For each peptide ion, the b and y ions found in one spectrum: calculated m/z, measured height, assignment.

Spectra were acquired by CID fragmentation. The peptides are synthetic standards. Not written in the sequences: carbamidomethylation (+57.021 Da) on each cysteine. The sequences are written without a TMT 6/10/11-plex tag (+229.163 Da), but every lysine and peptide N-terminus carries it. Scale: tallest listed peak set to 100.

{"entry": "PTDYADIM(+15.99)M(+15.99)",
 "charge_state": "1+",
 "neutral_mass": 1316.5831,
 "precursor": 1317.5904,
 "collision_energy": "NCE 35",
 "mass": [428.271, 543.298, 706.361, 775.300, 777.398, 892.425, 1005.509, 1152.544],
 "RelativeIntensity": [2, 37, 11, 1, 15, 100, 69, 31],
 "ann": ["b2", "b3", "b4", "y6", "b5", "b6", "b7", "b8"]}

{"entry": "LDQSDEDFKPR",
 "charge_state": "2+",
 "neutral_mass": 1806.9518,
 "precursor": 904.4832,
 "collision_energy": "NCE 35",
 "mass": [272.172, 343.254, 458.281, 510.787, 586.340, 629.430, 673.372, 675.846, 733.360, 768.901, 776.498, 788.399, 817.427, 891.525, 917.441, 1020.568, 1032.468, 1135.594, 1179.537, 1222.627, 1350.685, 1465.712, 1536.795, 1633.847],
 "RelativeIntensity": [2, 6, 36, 3, 5, 4, 3, 13, 3, 9, 100, 48, 4, 10, 7, 37, 78, 3, 3, 7, 19, 8, 6, 3],
 "ann": ["y2", "b1", "b2", "y6++", "b3", "y3", "b4", "y9++", "y10++", "b9++", "y4", "b5", "b10++", "y5", "b6", "y6", "b7", "y7", "b8", "y8", "y9", "y10", "b9", "b10"]}

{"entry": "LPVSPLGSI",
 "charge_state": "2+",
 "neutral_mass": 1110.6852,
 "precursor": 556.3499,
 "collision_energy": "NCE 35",
 "mass": [219.134, 276.155, 343.254, 486.292, 539.375, 573.324, 626.407, 769.445, 836.544, 893.566, 980.598],
 "RelativeIntensity": [11, 11, 32, 75, 39, 29, 100, 29, 36, 21, 7],
 "ann": ["y2", "y3", "b1", "y5", "b3", "y6", "b4", "y8", "b6", "b7", "b8"]}

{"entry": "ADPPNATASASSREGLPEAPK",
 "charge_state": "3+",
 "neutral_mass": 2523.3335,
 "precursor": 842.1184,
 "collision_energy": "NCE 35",
 "mass": [301.207, 376.276, 416.234, 473.328, 544.366, 770.461, 792.894, 814.944, 821.405, 877.947, 940.567, 958.008, 990.995, 1006.534, 1026.513, 1055.061, 1112.574],
 "RelativeIntensity": [2, 2, 30, 5, 4, 6, 1, 6, 8, 3, 2, 1, 5, 2, 4, 100, 1],
 "ann": ["b1", "y1", "b2", "y2", "y3", "y5", "b14++", "y14++", "b15++", "b16++", "y7", "y17++", "b18++", "y18++", "b19++", "y19++", "y20++"]}

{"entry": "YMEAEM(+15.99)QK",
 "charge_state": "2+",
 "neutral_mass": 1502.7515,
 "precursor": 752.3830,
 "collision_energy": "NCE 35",
 "mass": [393.234, 653.317, 851.449, 853.396],
 "RelativeIntensity": [50, 100, 50, 100],
 "ann": ["b1", "b3", "y5", "b5"]}

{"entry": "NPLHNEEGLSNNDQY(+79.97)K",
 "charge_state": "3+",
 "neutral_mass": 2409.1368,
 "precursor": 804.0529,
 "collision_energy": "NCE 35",
 "mass": [344.213, 346.208, 374.186, 376.276, 403.230, 431.699, 441.266, 467.751, 488.721, 532.272, 545.742, 554.350, 560.783, 589.258, 617.325, 619.305, 645.800, 660.841, 674.311, 691.409, 717.862, 738.832, 747.364, 774.884, 805.452, 832.397, 860.375, 862.391, 896.427, 928.904, 934.494, 976.434, 985.446, 1017.941, 1033.973, 1063.537, 1090.477, 1120.558, 1177.509, 1233.642, 1290.593, 1320.675, 1347.614, 1434.718, 1476.657],
 "RelativeIntensity": [13, 5, 1, 46, 18, 4, 5, 26, 4, 47, 6, 29, 100, 23, 70, 35, 17, 28, 19, 35, 46, 20, 27, 68, 1, 63, 14, 38, 21, 18, 20, 38, 7, 12, 29, 22, 29, 11, 36, 17, 4, 2, 13, 3, 1],
 "ann": ["b1", "b4++", "y3++", "y1", "b5++", "y4++", "b2", "b6++", "y5++", "b7++", "y6++", "b3", "b8++", "y7++", "b9++", "y2", "y8++", "b10++", "y9++", "b4", "b11++", "y10++", "y3", "b12++", "b5", "b13++", "y12++", "y4", "b14++", "y13++", "b6", "y5", "y14++", "b15++", "y15++", "b7", "y6", "b8", "y7", "b9", "y8", "b10", "y9", "b11", "y10"]}

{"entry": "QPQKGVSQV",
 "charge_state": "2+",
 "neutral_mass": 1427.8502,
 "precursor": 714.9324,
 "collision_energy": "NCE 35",
 "mass": [358.229, 455.282, 470.803, 487.795, 499.313, 536.322, 548.848, 583.340, 592.364, 656.393, 846.525, 940.598, 974.583, 1071.636, 1096.688, 1183.720],
 "RelativeIntensity": [45, 2, 16, 1, 15, 18, 45, 11, 26, 74, 7, 4, 2, 100, 3, 3],
 "ann": ["b1", "b2", "b4++", "y7++", "b5++", "y8++", "b6++", "b3", "b7++", "b8++", "y6", "b4", "y7", "y8", "b6", "b7"]}

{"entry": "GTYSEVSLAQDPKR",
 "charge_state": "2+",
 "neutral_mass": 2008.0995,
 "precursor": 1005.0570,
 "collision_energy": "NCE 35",
 "mass": [551.303, 572.338, 629.430, 638.335, 744.457, 767.377, 811.441, 866.446, 872.515, 918.001, 943.552, 953.478, 1066.562, 1137.599, 1143.668, 1242.737, 1265.657, 1380.684, 1834.995],
 "RelativeIntensity": [3, 3, 97, 3, 5, 10, 3, 13, 8, 10, 5, 8, 8, 8, 8, 8, 5, 100, 5],
 "ann": ["b3", "y8++", "y3", "b4", "y4", "b5", "y12++", "b6", "y5", "b13++", "y6", "b7", "b8", "b9", "y8", "y9", "b10", "b11", "b13"]}

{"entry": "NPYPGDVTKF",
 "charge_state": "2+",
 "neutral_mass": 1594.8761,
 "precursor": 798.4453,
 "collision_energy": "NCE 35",
 "mass": [344.213, 441.266, 496.784, 523.344, 578.316, 604.329, 624.392, 626.842, 701.382, 715.906, 723.460, 758.403, 838.487, 873.430, 895.509, 972.499, 992.561, 1073.547, 1155.625, 1252.677],
 "RelativeIntensity": [65, 15, 6, 10, 2, 50, 16, 4, 7, 50, 69, 3, 6, 56, 6, 6, 100, 4, 7, 81],
 "ann": ["b1", "b2", "y7++", "y2", "y8++", "b3", "y3", "y9++", "b4", "b9++", "y4", "b5", "y5", "b6", "y6", "b7", "y7", "b8", "y8", "y9"]}

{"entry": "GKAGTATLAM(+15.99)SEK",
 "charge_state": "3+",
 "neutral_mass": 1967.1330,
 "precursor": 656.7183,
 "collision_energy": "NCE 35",
 "mass": [376.276, 437.282, 472.800, 505.318, 523.324, 579.866, 592.350, 615.385, 688.902, 732.418, 739.386, 810.423, 873.556],
 "RelativeIntensity": [25, 12, 25, 25, 100, 88, 50, 100, 38, 12, 25, 25, 38],
 "ann": ["y1", "b5++", "b6++", "y2", "b7++", "b8++", "y3", "b9++", "b10++", "b11++", "y4", "y5", "b5"]}